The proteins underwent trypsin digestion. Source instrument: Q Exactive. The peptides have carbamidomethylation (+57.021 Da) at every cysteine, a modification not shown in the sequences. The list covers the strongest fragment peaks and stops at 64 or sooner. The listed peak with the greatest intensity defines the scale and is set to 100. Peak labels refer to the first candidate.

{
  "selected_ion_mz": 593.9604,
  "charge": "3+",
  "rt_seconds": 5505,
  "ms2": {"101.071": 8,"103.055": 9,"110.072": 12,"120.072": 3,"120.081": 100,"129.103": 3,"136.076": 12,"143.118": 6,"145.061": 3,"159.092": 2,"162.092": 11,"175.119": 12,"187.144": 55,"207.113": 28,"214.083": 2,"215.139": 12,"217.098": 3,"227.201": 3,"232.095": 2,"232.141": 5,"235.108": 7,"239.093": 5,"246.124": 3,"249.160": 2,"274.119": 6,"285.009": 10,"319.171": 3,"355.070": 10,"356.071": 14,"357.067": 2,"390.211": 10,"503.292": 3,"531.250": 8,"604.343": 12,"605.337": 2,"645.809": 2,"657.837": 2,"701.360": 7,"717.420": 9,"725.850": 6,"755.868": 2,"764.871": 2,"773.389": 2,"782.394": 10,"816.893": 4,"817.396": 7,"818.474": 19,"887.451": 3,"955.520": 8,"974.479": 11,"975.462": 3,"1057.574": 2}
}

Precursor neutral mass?
It comes to 1778.859 Da, via (m/z − 1.00728) × 3.

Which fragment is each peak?
120.081 immonium F, 187.144 internal TL-CO, 207.113 a2, 818.474 y8, 604.343 y6, 175.119 y1, 215.139 internal TL, 110.072 immonium H, 390.211 y4, 717.420 y7, 955.520 y9, 235.108 b2, 701.360 y14(2+), 817.396 y17(2+) M+1, 274.119 b3-H2O, 816.893 y17(2+), 503.292 y5, 145.061 internal SG, 217.098 b2-H2O, 214.083 internal SGS-H2O, 657.837 y13(2+), 773.389 y16(2+), 764.871 y16-NH3(2+), 232.095 internal SGS

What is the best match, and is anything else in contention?
FSGSSSGNTHTLTISGAR, 99%

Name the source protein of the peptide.
Ig-like domain-containing protein (A0A8P0TMN6), residues 126 to 143 (shared; other genes: 8).

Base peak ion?
Assignment for m/z 120.081: immonium F, i.e. the immonium ion of phenylalanine.

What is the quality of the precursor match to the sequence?
Theory gives m/z 593.9589; the error is then +2.6 ppm.